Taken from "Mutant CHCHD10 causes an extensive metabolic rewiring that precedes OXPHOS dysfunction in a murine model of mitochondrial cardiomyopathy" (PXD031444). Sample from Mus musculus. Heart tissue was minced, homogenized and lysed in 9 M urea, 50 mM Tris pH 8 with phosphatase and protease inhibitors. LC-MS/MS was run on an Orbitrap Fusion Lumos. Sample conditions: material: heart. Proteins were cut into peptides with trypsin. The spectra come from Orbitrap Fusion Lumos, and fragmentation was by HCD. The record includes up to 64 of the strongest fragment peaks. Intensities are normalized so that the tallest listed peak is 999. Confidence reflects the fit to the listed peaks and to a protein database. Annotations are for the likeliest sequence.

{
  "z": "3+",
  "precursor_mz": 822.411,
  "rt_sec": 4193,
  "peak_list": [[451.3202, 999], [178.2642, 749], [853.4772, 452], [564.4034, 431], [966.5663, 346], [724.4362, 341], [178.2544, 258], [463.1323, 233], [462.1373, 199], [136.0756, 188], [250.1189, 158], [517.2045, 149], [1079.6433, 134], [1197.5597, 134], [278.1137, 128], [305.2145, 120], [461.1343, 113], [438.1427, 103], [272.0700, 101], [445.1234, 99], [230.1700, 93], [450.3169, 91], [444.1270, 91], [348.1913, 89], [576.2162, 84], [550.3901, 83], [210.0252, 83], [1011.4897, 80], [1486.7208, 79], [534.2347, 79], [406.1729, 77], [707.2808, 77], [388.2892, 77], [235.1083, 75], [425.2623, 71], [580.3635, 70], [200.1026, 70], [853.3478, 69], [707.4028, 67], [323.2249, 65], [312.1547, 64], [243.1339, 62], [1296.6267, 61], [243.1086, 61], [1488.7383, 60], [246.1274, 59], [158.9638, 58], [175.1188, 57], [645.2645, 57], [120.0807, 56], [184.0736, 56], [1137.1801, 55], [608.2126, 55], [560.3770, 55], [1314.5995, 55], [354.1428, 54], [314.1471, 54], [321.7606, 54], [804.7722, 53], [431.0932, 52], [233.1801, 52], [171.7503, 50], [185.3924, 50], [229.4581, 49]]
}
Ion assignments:
ion	m/z
y1 +K(+304.21)	451.3202
y2 +L	564.4034
y3 +C(+57.02)	724.4362
y4 +E	853.4772
y5 +I	966.5663
y6 +I	1079.6433
b2 +NY	278.1137
b3 +C(+57.02)	438.1427
b7	853.3478
y3-17	707.4028
b5-18	608.2126
b6-18	707.2808
a2	250.1189
internal AQ	200.1026
internal GNA	243.1086
internal IE	243.1339
internal NAQ	314.1471
internal YGNA	406.1729
imm. Y	136.0756
tag ion	305.2145
Possible peptides: {"NYC(+57.02)STVQYGNAQIIEC(+57.02)LK(+304.21)": "high"}
Mods: carbamidomethylation on C3, carbamidomethylation on C16 and a TMTpro tag on K18
Chemical formula: C100[13C]7H170N26[15N]2O34S2
Theoretical neutral mass: 2464.2051 Da
Share of listed intensity explained: 48%
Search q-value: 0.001
Species: Mus musculus
Residues whose order the peaks leave open: N1-Y2, S4-Q7, Y8-Q12